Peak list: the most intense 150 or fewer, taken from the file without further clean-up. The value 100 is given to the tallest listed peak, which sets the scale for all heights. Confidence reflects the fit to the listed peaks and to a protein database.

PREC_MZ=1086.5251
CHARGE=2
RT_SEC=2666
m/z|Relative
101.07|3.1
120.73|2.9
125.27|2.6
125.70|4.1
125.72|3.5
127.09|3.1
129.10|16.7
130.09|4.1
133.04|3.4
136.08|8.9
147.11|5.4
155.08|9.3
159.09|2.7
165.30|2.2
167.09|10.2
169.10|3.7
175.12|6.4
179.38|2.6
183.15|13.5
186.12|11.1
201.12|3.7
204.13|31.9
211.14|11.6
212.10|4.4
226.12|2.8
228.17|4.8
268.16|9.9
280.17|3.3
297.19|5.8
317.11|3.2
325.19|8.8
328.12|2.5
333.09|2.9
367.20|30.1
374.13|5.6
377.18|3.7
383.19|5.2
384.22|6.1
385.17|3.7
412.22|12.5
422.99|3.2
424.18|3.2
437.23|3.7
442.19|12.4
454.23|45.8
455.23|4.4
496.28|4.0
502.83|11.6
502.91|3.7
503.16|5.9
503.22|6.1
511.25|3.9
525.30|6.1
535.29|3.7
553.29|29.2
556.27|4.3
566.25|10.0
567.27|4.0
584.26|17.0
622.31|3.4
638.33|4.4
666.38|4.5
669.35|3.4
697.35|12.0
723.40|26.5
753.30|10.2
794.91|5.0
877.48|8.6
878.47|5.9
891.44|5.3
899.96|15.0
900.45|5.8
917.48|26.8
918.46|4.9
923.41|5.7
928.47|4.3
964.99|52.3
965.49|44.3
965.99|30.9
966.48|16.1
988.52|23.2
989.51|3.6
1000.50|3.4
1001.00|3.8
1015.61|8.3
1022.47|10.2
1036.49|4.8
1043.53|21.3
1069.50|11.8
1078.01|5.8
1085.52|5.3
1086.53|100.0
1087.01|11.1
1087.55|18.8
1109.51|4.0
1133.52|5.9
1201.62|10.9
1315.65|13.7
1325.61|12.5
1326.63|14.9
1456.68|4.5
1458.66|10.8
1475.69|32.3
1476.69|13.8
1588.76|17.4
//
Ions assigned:
y1	147.11
y2	204.13
y3	367.20
y4	454.23
y5	553.29
y6	666.38
y7	723.40
y8	917.48
y9	988.52
y11	1201.62
y12	1315.65
y13	1475.69
y14	1588.76
y14++	794.91
y16++	899.96
y17++	928.47
y19++	1000.50
b4	317.11
b5	374.13
b7	584.26
b8	697.35
y1-H2O	129.10
y1-NH3	130.09
y2-H2O	186.12
y5-H2O	535.29
y8-NH3	900.45
y13-NH3	1458.66
y16-NH3++	891.44
b7-H2O	566.25
a7	556.27
a8	669.35
precursor-NH3++	1078.01
internal-GP-CO	127.09
internal-GP	155.08
internal-PL-CO	183.15
internal-PL	211.14
internal-GGP	212.10
internal-GPL	268.16
internal-GGPL	325.19
immonium C(cam)	133.04
immonium Y	136.08
y4 M+1	455.23
y19++ M+1	1001.00
y13 M+1	1476.69
Candidates, best first:
* GDSGGPLLC[+57.0215]NNVAH[+57.0215]GIVSYGK	90%
Molecular formula: C92H146N28O31S
Calculated mass: 2171.0430 Da
Mass error: -3.4 ppm
Bonds covered: 16 of 20
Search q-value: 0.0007
Protein's organism: Homo sapiens
Neutral mass: 2171.036 Da
Order not shown by the fragments: G1-D2, S3-G4, P6-L7, N11-V12

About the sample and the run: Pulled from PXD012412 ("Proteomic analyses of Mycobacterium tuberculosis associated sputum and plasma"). Species in the dataset: Mycobacterium tuberculosis and Homo sapiens. The sample: extract: FASP tryptic digest. The digesting enzyme was trypsin. MS2 spectra: HCD, acquired on Q Exactive.